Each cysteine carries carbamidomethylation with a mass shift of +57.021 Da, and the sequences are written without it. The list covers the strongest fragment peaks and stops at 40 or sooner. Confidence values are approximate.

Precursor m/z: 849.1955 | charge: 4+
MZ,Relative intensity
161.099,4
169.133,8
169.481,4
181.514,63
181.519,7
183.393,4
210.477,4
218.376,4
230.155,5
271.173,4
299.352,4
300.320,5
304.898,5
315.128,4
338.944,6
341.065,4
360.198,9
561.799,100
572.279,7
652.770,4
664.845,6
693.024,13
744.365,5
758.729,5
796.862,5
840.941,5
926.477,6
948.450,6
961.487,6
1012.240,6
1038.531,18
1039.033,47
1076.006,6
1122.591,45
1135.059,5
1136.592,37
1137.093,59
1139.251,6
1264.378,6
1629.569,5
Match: GVGVDLSMDGEAKRPPVAAPQPVPPALTAPDGAGR
Match probability: 60%
Other candidates: another sequence or form [40%]
Neutral mass: 3392.753 Da
Peak assignments: [(561.799, "y12++"), (1137.093, "b23++ 13C"), (1122.591, "y12+"), (1136.592, "b23++"), (1038.531, "b21++"), (360.198, "y4+"), (572.279, "y6+"), (744.365, "y8+")]

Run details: Sampled organism(s): Chlamydomonas reinhardtii. Recorded for this sample: strain: CC-4422 (dhc1b-3, mt+); genotype: dhc1b-3 temperature-sensitive dynein-2 heavy chain mutant; material: cilia; treatment: 34 °C for 10 hours, in situ DSSO cross-linking; medium: Tris-acetate-phosphate (TAP); extract: DSSO cross-linked peptides, size exclusion chromatography fraction; fraction: SEC B2. Digestion of the proteins employed trypsin. Instrument for these spectra: Orbitrap Eclipse.